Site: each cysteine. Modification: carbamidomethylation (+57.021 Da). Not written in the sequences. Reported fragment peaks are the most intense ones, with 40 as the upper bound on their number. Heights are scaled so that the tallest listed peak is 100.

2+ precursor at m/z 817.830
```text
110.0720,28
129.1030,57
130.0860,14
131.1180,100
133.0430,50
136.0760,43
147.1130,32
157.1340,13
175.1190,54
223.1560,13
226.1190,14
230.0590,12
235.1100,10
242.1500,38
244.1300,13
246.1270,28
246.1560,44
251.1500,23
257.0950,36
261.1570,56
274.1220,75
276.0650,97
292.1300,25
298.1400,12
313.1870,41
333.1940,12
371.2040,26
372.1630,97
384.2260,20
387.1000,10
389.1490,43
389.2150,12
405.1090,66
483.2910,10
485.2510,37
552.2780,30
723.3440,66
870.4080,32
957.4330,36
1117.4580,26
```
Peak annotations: {"y1-H2O": 129.1030, "y1-NH3": 130.0860, "imm C(cam)": 133.0430, "imm Y": 136.0760, "y1": 147.1130, "y2-NH3": 244.1300, "a2": 246.1270, "y2": 261.1570, "b2": 274.1220, "int(SFG)": 292.1300, "y3-H2O": 371.2040, "int(CDE-H2O)": 387.1000, "b3": 389.1490, "y3": 389.2150, "int(CDE)": 405.1090, "y4": 552.2780, "y6": 723.3440, "y7": 870.4080, "y8": 957.4330}
What it could be:
1. ICDECSFGNYQNK - 0.99
Chemical formula: C67H99N19O25S2; Theoretical neutral mass: 1633.6501 Da; Explained intensity: 49%; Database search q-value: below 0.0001; From protein: Pre-mRNA splicing factor (NCU00348, Q7RZL7); Position in protein: 45-57; Observed mass: 1633.645 Da

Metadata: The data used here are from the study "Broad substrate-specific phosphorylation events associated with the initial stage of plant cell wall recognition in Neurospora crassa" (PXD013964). Origin (species): Neurospora crassa. Sample conditions: strain: FGSC 2489; genotype: wild type; medium: Vogel's salts, pre-grown on 2% sucrose; treatment: D-galacturonic acid + L-rhamnose; dose: 1 mM each; time: 2 minute. Digested with trypsin. Spectrometer: Q Exactive.